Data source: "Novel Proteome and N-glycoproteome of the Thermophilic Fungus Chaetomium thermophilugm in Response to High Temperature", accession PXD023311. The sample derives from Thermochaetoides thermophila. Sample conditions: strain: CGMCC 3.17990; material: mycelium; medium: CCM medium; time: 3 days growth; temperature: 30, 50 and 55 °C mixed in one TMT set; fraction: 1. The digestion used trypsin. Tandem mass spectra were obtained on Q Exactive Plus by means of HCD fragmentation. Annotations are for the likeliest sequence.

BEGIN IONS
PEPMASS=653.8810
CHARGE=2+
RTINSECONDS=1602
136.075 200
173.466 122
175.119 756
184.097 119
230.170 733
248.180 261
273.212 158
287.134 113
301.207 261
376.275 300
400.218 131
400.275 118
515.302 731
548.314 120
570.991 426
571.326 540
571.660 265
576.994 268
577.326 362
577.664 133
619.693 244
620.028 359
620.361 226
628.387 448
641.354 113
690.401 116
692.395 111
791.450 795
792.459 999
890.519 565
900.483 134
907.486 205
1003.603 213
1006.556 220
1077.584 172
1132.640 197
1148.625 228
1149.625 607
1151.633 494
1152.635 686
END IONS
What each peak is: 175.119 = y(1); 792.459 = y(6); 907.486 = y(7); 1006.556 = y(8); 301.207 = b(1); 400.275 = b(2); 515.302 = b(3); 628.387 = b(4); 791.450 = b(5); 890.519 = b(6); 1003.603 = b(7); 1132.640 = b(8); 287.134 = y(2)-17; 400.218 = y(3)-17; 273.212 = a(1); 136.075 = imm Y; 230.170 = tag ion
First choice: [+229.1629]-AVDLYVLER (confidence 99%)
Formula: C57[13C]4H100N13[15N]O17
Precursor mass error: -1.6 ppm
Share of listed intensity explained: 52%
Bond coverage: 8 of 8
From protein: EKC/KEOPS complex subunit BUD32 (CTHT_0051010, G0SD98)
Residues: 199-207
Species: Chaetomium thermophilum
Measured neutral mass: 1305.747 Da